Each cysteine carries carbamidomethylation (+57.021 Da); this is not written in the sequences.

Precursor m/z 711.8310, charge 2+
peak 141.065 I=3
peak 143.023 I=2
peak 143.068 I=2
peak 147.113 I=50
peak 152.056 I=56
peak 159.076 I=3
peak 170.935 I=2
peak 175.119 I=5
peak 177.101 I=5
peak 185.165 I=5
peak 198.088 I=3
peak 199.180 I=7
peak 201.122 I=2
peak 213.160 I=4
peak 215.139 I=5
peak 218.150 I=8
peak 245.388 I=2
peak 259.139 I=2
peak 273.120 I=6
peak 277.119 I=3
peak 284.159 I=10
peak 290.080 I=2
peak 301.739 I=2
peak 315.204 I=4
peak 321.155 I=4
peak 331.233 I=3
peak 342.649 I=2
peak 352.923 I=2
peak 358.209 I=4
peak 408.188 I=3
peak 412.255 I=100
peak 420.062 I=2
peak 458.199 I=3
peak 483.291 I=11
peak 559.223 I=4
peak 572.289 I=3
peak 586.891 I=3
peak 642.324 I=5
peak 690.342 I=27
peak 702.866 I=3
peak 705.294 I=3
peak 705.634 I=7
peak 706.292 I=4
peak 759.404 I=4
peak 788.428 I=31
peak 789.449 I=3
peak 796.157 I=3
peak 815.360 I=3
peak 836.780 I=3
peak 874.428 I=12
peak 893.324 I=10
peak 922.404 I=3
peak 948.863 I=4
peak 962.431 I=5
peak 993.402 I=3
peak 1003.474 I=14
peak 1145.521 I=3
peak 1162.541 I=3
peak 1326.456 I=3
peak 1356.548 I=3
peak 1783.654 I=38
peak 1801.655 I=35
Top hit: ASGGFEDFEAPPAK
Chance of being right: 0.99
Modified residues: none | Formula: C64H91N15O22 | Calculated mass: 1421.6463 Da | Mass error: +0.8 ppm | Backbone bonds with an ion: 10 of 13 | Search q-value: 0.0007 | From protein: DNA repair protein brc-2 (brc-2, G5EG86) | Location: 103-116 | Species: Caenorhabditis elegans | Measured neutral mass: 1421.647 Da | Order not shown by the fragments: A1-S2, F8-E9
Fragment matches:
141.065: b2-H2O
147.113: y1
159.076: b2
198.088: b3-H2O
201.122: y2-NH3
218.150: y2
273.120: b4
315.204: y3
412.255: y4
483.291: y5
759.404: y7
874.428: y8
993.402: b10-H2O
1003.474: y9

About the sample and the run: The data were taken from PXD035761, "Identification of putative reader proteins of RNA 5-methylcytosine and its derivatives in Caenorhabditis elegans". The sample comes from Caenorhabditis elegans. Sample conditions: material: whole worm lysate, RNA bait pulldown; time: gravid adult; medium: NGM plates with E. coli HB101. Protease used: trypsin. The mass spectrometer used for acquisition was Q Exactive. Fragment m/z values are singly charged equivalents where a charge could be assigned, and as recorded otherwise.